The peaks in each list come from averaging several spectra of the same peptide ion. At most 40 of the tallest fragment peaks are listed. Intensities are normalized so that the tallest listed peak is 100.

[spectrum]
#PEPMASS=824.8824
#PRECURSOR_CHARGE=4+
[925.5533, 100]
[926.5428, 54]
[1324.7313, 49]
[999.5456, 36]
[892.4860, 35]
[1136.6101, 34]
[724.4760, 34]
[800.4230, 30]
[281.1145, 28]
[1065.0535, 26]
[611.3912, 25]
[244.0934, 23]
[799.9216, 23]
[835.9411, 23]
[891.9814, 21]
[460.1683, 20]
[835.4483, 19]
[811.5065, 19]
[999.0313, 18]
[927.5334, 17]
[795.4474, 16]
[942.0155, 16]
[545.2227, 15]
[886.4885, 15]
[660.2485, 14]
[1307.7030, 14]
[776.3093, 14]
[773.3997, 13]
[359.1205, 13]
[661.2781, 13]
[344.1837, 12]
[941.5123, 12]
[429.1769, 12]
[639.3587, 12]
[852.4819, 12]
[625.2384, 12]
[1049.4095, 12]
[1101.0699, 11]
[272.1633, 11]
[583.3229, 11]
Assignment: VRELLLSNPNSTPDFSVDDSEGVAETNEDF (90%)
Calculated mass: 3295.5004 Da
Bond coverage: 6 of 29
Protein: Protein RecA (recA, P0A7G6)
Position in protein: 324-353
Taxon: Escherichia coli
Order not fixed by the main ion series: V1-L5, P9-T12, P13-E28, D29-F30
Peaks accounted for:
| m/z | ion |
|---|---|
| 925.55 | b8 |
| 926.54 | b8 iso1 |
| 1324.73 | b12 |
| 724.48 | b6 |
| 281.11 | y2 |
| 611.39 | b5 |
| 460.17 | internal TNED |
| 811.51 | b7 |
| 927.53 | b8 iso2 |
| 1307.70 | b12-NH3 |
| 359.12 | internal NED |
| 661.28 | internal PDFSVD |

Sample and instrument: The sample was prepared from Escherichia coli. MS/MS fragmentation: HCD.